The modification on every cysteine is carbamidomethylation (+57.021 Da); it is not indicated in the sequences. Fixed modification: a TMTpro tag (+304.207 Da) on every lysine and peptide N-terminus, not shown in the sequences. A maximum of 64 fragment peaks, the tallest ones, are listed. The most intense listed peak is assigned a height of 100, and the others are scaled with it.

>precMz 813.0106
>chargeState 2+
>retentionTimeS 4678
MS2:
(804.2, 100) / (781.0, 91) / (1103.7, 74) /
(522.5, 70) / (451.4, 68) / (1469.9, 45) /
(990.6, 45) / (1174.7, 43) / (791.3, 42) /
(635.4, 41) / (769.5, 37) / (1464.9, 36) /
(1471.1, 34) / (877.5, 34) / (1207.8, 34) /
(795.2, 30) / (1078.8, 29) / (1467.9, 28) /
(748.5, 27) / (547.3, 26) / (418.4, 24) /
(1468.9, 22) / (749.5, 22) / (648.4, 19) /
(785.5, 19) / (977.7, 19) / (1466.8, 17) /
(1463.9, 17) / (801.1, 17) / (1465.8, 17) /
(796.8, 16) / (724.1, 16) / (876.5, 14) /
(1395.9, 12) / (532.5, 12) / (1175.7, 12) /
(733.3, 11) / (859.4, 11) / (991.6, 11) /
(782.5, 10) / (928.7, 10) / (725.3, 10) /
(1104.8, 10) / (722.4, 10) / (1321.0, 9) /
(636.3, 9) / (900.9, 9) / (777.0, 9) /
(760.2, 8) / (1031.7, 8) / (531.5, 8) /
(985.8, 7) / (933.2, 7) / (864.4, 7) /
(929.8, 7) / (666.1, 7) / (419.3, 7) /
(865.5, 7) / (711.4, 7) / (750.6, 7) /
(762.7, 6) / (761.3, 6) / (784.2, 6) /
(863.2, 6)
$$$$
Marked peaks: 451.4 -> y1+ +K, 522.5 -> y2+ +A, 635.4 -> y3+ +L, 748.5 -> y4+ +L, 977.7 -> y6+ +TQ, 1078.8 -> y7+ +T, 1207.8 -> y8+ +E, 418.4 -> b1+ +L, 547.3 -> b2+ +E, 648.4 -> b3+ +T, 877.5 -> b5+ +TQ, 990.6 -> b6+ +L, 1103.7 -> b7+ +L, 1174.7 -> b8+ +A, 804.2 -> parent-H2O++, 419.3 -> b1+ isotope, 636.3 -> y3+ isotope, 991.6 -> b6+ isotope, 1104.8 -> b7+ isotope, 1175.7 -> b8+ isotope
Putative peptide: LETTQLLAK
Assignment confidence: confident, 99%
Next best: none
Modified residues: only the fixed ones
Monoisotopic mass: 1624.0057 Da
Explained intensity: 49%
Bonds covered: 7 of 8

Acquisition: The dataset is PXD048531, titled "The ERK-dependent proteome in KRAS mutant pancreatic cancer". The sample was sourced from Homo sapiens. Recorded for this sample: material: cultured cells; health: pancreatic ductal adenocarcinoma (KRAS mutant); extract: total peptides (global proteome); multiplexed conditions: SCH772984 1 uM vs vehicle (DMSO), 1 h and 24 h; fraction: 16. Peptides were produced with trypsin as the protease. Tandem mass spectra were obtained on Orbitrap Fusion Lumos by means of CID fragmentation. The fragment scans are low resolution (about ±0.5 m/z).